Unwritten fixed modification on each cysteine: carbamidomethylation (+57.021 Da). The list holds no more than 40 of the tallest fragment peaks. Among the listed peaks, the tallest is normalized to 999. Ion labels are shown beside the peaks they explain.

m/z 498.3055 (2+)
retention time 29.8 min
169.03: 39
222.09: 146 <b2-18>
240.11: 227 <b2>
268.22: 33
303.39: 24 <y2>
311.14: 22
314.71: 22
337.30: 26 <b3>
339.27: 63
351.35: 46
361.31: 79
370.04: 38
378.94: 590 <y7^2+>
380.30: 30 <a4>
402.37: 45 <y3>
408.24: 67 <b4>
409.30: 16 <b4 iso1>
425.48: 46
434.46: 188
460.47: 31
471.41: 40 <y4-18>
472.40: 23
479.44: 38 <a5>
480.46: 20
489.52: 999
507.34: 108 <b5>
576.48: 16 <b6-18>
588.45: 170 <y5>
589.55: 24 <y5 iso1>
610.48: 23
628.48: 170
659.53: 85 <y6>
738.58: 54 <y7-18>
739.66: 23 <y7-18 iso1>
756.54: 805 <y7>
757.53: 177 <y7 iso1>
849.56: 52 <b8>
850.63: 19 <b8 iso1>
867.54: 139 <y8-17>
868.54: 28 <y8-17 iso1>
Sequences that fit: {"[Gln->pyro-Glu]-QKPAVSVRK": "99%"}
PTMs: cyclisation to pyroglutamate on the N-terminus; Molecular formula: C44H78N14O12; Theoretical neutral mass: 994.5924 Da; Error: +4.1 ppm; Share of listed intensity explained: 62%

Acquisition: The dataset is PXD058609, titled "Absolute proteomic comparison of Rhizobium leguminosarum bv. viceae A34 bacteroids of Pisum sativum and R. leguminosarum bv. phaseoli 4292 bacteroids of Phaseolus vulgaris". The sample: material: root nodule bacteroids. Cleavage enzyme: trypsin. MS2 spectra: CID, acquired on LTQ Orbitrap. The fragment scans are low resolution (about ±0.5 m/z).